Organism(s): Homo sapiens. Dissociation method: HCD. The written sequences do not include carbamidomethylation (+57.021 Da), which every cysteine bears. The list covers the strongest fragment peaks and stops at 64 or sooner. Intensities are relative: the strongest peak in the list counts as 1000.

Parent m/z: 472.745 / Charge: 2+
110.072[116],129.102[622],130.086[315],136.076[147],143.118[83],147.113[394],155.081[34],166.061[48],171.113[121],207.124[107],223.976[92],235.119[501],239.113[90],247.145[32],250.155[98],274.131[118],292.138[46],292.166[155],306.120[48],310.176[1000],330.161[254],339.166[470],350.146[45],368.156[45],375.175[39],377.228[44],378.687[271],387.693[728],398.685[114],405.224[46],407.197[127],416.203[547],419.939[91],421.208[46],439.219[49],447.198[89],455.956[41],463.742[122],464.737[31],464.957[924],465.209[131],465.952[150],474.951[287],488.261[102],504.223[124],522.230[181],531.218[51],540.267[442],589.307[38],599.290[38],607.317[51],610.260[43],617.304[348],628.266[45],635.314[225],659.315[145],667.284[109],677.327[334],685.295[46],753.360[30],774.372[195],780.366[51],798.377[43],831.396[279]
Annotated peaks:
| m/z | ion |
|---|---|
| 147.113 | y1 |
| 310.176 | y2 |
| 439.219 | y3 |
| 540.267 | y4 |
| 677.327 | y5 |
| 339.166 | y5++ |
| 774.372 | y6 |
| 387.693 | y6++ |
| 831.396 | y7 |
| 416.203 | y7++ |
| 171.113 | b2 |
| 405.224 | b4 |
| 635.314 | b6 |
| 798.377 | b7 |
| 129.102 | y1-H2O |
| 130.086 | y1-NH3 |
| 292.166 | y2-H2O |
| 421.208 | y3-H2O |
| 659.315 | y5-H2O |
| 330.161 | y5-H2O++ |
| 378.687 | y6-H2O++ |
| 407.197 | y7-H2O++ |
| 250.155 | b3-H2O |
| 488.261 | b5-H2O |
| 617.304 | b6-H2O |
| 780.366 | b7-H2O |
| 143.118 | a2 |
| 377.228 | a4 |
| 607.317 | a6 |
| 463.742 | precursor-H2O++ |
| 155.081 | int GP |
| 207.124 | int PH-CO |
| 235.119 | int PH |
| 239.113 | int HT |
| 350.146 | int HTE-H2O |
| 368.156 | int HTE |
| 465.209 | int PHTE |
| 531.218 | int HTEY |
| 110.072 | H immonium |
| 136.076 | Y immonium |
Peptide matches:
  LGPHTEYK (prob. 0.99)
PTMs: none
Monoisotopic mass: 943.4763 Da
Backbone bonds with an ion: 7 of 7
Protein: Thiamine-triphosphatase (THTPA, Q9BU02)
Protein's organism: Homo sapiens
Order not shown by the fragments: none